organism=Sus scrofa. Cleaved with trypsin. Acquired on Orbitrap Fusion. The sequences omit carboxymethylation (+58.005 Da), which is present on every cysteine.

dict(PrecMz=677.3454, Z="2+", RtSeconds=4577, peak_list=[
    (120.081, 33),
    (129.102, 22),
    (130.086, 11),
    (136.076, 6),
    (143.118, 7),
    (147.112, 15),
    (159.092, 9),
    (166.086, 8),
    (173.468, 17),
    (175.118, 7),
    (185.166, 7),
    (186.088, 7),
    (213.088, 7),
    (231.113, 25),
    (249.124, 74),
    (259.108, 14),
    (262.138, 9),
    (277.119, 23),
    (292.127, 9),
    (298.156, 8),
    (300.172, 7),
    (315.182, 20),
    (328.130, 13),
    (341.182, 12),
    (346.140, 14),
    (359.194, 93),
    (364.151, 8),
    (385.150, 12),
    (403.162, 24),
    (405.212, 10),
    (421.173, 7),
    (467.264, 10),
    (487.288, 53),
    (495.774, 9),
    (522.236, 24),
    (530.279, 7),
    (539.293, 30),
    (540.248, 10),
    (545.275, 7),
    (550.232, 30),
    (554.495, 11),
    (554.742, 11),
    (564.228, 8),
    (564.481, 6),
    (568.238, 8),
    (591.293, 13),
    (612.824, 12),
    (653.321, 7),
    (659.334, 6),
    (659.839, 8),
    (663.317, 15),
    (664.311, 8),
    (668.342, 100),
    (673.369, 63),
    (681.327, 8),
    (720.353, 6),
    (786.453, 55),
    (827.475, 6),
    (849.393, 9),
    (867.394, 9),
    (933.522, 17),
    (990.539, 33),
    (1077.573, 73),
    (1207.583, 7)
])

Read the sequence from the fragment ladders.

The precursor ion at m/z 677.3454 carries charge 2+, so its neutral mass is 1352.676 Da.

The y ladder begins at 19.018 (water plus a proton) and is read from the C-terminus:
y1 147.112: +128.094 = K
y2 262.138: +115.026 = D
y3 359.194: +97.056 = P
y4 487.288: +128.094 = K
y5 673.369: +186.081 = W
y6 786.453: +113.084 = L/I
y7 933.522: +147.069 = F
y8 990.539: +57.017 = G
y9 1077.573: +87.034 = S
Subtract the last y ion from the whole peptide (MH+): 276.11 = possibly E + F

b series, N-terminal end first, starting from the mass of a proton (1.007):
b2 277.119: +276.112 = possibly E + F
b3 364.151: +87.032 = S
b4 421.173: +57.022 = G
b5 568.238: +147.065 = F
b6 681.327: +113.089 = L/I
b7 867.394: +186.067 = W
b 1207.583: +340.189 = a gap of unknown composition
How far from the last b ion to MH+ minus water? 128.09 = K

Sequence with mass gaps: [276.112 Da]SGFLWKPDK. Read L as L or I.

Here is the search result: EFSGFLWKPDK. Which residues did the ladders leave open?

276.112: EF, 276.111 by calculation
Calculated mass 1352.676 Da; observed 1352.676 Da.

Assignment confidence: very strong
Marked peaks: 120.08 immonium F | 129.10 y1-H2O | 130.09 y1-NH3 | 147.11 y1 | 159.09 immonium W | 213.09 internal PD | 249.12 a2 | 259.11 b2-H2O | 262.14 y2 | 277.12 b2 | 292.13 internal FSG | 300.17 internal LW | 315.18 internal WK | 341.18 y3-H2O | 346.14 b3-H2O | 359.19 y3 | 364.15 b3 | 403.16 b4-H2O | 405.21 internal SGFL | 421.17 b4 | 467.26 y7++ | 487.29 y4 | 495.77 y8++ | 530.28 y9-H2O++ | 539.29 y9++ | 540.25 a5 | 550.23 b5-H2O | 568.24 b5 | 612.82 y10++ | 663.32 b6-H2O | 668.34 parent-H2O++ | 673.37 y5 | 681.33 b6 | 786.45 y6 | 849.39 b7-H2O | 867.39 b7 | 933.52 y7 | 990.54 y8 | 1077.57 y9 | 1207.58 b10